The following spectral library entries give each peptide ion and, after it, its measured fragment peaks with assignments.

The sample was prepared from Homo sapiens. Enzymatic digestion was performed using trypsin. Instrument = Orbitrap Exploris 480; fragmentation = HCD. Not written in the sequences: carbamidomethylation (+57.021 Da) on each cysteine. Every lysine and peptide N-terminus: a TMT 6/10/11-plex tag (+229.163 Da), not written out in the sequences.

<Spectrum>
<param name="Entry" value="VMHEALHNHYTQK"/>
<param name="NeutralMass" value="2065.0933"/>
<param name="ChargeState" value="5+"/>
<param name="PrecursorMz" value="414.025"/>
<mz>110.071 110.309 115.086 116.017 119.049 133.194 136.076 136.087 156.076 157.125 170.120 175.119 176.159 188.160 207.087 224.114 227.852 230.170 235.085 248.182 252.110 273.211 299.172 318.420 329.239 343.253 363.695 367.230 376.275 377.902 391.205 399.213 400.765 402.249 407.867 410.644 418.222 418.552 424.228 456.340 459.279 460.277 471.782 486.309 487.307 490.312 510.288 511.305 524.283 524.792 544.330 555.355 558.801 570.345 581.306 596.347 597.342 691.462 797.416 910.509</mz>
<relInt>10000 344 319 305 417 270 6484 260 309 631 624 648 304 473 335 424 309 4001 306 2113 850 331 1545 324 1032 427 1231 503 4509 712 331 1443 327 508 439 302 363 631 1370 397 356 2052 814 359 2629 429 676 354 706 359 591 1562 360 416 1181 414 696 562 698 1013</relInt>
<assignment>"immonium H" "" "" "" "" "" "immonium Y" "" "" "" "" "" "" "" "" "internal-HN-CO" "" "intact tag" "" "" "internal-HN" "" "b(3)++" "" "b(1)" "" "b(4)++" "" "y(1)" "" "" "b(5)++" "" "" "" "" "" "" "" "" "" "b(2)" "" "" "y(2)-NH3" "" "" "" "b(7)++" "" "" "" "" "" "b(8)++" "" "b(3)" "" "b(5)" "b(6)"</assignment>
</Spectrum>
Estimated probability: 0.99

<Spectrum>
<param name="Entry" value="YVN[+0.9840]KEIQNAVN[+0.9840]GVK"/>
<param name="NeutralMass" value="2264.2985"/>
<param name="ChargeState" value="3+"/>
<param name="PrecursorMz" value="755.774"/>
<mz>110.071 136.076 173.150 175.120 176.160 230.170 248.181 343.256 365.237 376.276 393.233 475.344 492.298 532.366 533.375 533.827 547.318 547.821 561.316 575.815 589.857 590.364 603.859 604.363 607.329 625.836 639.837 647.392 649.393 654.395 658.280 667.893 668.389 711.419 724.908 725.412 746.455 746.928 750.431 760.424 760.925 810.464 817.484 830.519 867.979 931.540 937.535 938.508 1019.585 1046.076 1046.592 1055.088 1095.547 1123.564 1140.569 1141.570 1250.684 1252.670 1277.658 1278.656 1295.681 1356.698 1580.822 1953.053</mz>
<relInt>1250 931 658 795 594 10000 1135 734 860 3752 1922 1168 762 9659 3612 653 2564 2687 834 624 834 1095 951 1638 2448 2924 1497 5904 755 718 640 1009 3075 800 2283 4952 1995 1044 2012 1799 2694 1567 826 997 2492 957 778 649 690 643 830 1574 703 1068 685 771 985 692 587 777 4102 790 639 591</relInt>
<assignment>"" "immonium Y" "" "" "" "intact tag" "" "" "a(1)" "y(1)" "b(1)" "y(2)" "b(2)" "y(3)" "" "" "b(5)++" "b(5)++ isotope" "" "" "" "" "b(6)++" "" "b(3)" "" "" "y(4)" "" "" "" "b(7)++" "" "" "b(8)++" "" "y(5)" "" "" "b(9)++" "b(9)++ isotope" "" "" "" "" "y(7)" "" "" "" "" "" "" "" "" "" "" "" "" "" "" "" "" "" ""</assignment>
</Spectrum>
Estimated probability: 0.99